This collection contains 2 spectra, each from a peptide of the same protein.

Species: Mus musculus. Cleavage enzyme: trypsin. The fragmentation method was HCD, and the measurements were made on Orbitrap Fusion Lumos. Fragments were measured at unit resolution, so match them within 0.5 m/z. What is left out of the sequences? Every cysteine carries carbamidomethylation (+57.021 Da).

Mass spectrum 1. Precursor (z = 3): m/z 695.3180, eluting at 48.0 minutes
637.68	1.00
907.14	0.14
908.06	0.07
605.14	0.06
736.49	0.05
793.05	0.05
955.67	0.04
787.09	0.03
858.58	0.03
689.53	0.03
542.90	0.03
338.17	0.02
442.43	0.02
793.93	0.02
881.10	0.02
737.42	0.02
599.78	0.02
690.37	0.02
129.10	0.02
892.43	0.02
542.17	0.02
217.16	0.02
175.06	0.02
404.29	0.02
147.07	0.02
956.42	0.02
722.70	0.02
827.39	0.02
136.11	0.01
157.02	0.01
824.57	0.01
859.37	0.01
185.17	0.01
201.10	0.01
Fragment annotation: y(2) = 338.17 | y(6)(2+) = 442.43 | y(12)(2+) = 736.49 | y(13)(2+) = 793.05 | y(14)(2+) = 858.58 | y(15)(2+) = 907.14 | y(16)(3+) = 637.68 | precursor-18(3+) = 689.53
Match: SSPPMLSADDAEYPREYR (99%)

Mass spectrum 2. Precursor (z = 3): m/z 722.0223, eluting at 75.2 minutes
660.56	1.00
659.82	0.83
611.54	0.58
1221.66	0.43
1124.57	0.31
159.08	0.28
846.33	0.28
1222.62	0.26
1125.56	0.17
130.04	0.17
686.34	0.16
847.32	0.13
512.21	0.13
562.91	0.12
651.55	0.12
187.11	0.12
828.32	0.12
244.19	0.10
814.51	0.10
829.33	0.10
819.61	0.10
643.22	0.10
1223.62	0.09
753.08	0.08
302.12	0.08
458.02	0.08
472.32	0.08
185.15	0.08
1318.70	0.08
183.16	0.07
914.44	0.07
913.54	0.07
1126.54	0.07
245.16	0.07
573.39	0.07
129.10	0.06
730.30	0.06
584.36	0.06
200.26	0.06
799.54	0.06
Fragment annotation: y(2) = 244.19 | y(5) = 573.39 | y(6) = 686.34 | y(7) = 799.54 | y(8) = 913.54 | y(10) = 1124.57 | y(10)(2+) = 562.91 | y(11) = 1221.66 | y(11)(2+) = 611.54 | y(12) = 1318.70 | y(12)(2+) = 659.82 | y(13)(2+) = 753.08 | b(7) = 846.33 | y(1)-18 = 129.10 | y(1)-17 = 130.04 | b(6)-17 = 643.22 | b(7)-18 = 828.32 | a(2) = 200.26 | imm(W) = 159.08 | b(7) isotope = 847.32 | y(10) isotope = 1125.56 | y(11) isotope = 1222.62
Match: QVDEGMWPPPNNLLNQSPK (99%)

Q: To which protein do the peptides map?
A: SRC kinase signaling inhibitor 1 (Srcin1, Q9QWI6).

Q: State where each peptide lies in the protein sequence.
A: SSPPMLSADDAEYPREYR (46-63), QVDEGMWPPPNNLLNQSPK (895-913).

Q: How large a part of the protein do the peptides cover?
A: Residues covered: 37; residues in the protein: 1250; coverage: 3%.